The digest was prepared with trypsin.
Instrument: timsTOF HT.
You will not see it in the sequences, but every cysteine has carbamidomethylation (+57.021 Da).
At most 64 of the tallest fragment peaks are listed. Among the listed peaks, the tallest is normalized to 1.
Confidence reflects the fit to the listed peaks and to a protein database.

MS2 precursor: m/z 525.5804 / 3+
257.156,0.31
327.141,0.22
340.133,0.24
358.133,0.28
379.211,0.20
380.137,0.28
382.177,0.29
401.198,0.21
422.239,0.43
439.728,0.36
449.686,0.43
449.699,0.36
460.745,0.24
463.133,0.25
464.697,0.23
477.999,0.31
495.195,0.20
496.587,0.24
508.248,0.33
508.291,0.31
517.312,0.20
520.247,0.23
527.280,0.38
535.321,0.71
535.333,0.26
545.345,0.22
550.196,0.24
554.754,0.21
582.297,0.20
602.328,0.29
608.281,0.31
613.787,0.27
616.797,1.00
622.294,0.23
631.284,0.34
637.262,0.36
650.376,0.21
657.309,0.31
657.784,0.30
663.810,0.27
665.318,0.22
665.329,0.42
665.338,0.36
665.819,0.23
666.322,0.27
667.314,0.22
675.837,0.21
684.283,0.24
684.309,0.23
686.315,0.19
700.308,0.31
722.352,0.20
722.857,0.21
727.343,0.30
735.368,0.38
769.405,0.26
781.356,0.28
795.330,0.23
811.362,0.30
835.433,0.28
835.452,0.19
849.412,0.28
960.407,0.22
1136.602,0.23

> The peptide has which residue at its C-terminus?
The residue is lysine (K).

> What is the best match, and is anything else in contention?
MNPHEMWNIFQK
Probability: 0.99
Other contenders: none found

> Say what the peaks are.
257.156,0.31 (?)
327.141,0.22 (?)
340.133,0.24 (?)
358.133,0.28 (?)
379.211,0.20 (?)
380.137,0.28 (?)
382.177,0.29 (?)
401.198,0.21 (?)
422.239,0.43 (y3)
439.728,0.36 (?)
449.686,0.43 (?)
449.699,0.36 (?)
460.745,0.24 (?)
463.133,0.25 (?)
464.697,0.23 (?)
477.999,0.31 (?)
495.195,0.20 (?)
496.587,0.24 (?)
508.248,0.33 (?)
508.291,0.31 (?)
517.312,0.20 (y4-18)
520.247,0.23 (?)
527.280,0.38 (?)
535.321,0.71 (y4)
535.333,0.26 (?)
545.345,0.22 (?)
550.196,0.24 (?)
554.754,0.21 (?)
582.297,0.20 (?)
602.328,0.29 (?)
608.281,0.31 (y9-17^2)
613.787,0.27 (?)
616.797,1.00 (y9^2)
622.294,0.23 (?)
631.284,0.34 (?)
637.262,0.36 (?)
650.376,0.21 (?)
657.309,0.31 (?)
657.784,0.30 (?)
663.810,0.27 (?)
665.318,0.22 (?)
665.329,0.42 (y10^2)
665.338,0.36 (?)
665.819,0.23 (?)
666.322,0.27 (?)
667.314,0.22 (?)
675.837,0.21 (?)
684.283,0.24 (?)
684.309,0.23 (?)
686.315,0.19 (?)
700.308,0.31 (?)
722.352,0.20 (y11^2)
722.857,0.21 (y11^2 M+1)
727.343,0.30 (?)
735.368,0.38 (?)
769.405,0.26 (?)
781.356,0.28 (?)
795.330,0.23 (?)
811.362,0.30 (?)
835.433,0.28 (?)
835.452,0.19 (y6)
849.412,0.28 (?)
960.407,0.22 (?)
1136.602,0.23 (?)